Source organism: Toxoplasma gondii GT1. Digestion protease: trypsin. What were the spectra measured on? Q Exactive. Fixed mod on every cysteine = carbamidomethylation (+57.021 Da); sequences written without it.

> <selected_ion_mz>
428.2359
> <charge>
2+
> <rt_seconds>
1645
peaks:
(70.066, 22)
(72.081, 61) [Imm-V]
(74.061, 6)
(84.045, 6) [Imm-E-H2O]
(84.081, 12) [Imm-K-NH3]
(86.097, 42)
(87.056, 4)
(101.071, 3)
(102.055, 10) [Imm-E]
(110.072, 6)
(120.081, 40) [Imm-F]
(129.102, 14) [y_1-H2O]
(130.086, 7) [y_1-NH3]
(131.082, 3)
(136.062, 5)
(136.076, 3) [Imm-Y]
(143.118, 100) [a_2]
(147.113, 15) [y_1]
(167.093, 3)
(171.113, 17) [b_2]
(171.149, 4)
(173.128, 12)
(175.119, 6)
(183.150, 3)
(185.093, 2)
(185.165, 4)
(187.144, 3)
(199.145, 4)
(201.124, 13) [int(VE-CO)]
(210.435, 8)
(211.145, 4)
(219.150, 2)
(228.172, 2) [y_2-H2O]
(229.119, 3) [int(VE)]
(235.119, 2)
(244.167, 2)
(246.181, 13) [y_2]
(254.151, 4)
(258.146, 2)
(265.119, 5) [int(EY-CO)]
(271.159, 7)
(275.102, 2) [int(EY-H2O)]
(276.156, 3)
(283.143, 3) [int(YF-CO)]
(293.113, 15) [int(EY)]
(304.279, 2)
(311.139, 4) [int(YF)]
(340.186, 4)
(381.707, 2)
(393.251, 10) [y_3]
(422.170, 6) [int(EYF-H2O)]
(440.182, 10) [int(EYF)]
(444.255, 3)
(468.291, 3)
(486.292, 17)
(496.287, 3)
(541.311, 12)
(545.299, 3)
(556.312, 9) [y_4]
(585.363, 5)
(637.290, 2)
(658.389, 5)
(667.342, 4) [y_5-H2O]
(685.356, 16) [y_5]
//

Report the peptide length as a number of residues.
Residue count: 7.

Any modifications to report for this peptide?
No modifications to list.

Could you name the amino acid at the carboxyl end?
Lysine, written K.

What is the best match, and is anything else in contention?
* AVEYFVK, confident

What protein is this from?
Rhoptry kinase family protein ROP40 (Incomplete catalytic triad) (TGGT1_291960, S7UNX9), residues 181 to 187.

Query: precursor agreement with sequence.
The m/z should be 428.2342 in theory, so the error is +4.0 ppm.

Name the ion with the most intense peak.
m/z: 143.118 | Ion: a_2 | Description: the first 2 residues (AV), charge 1+, minus CO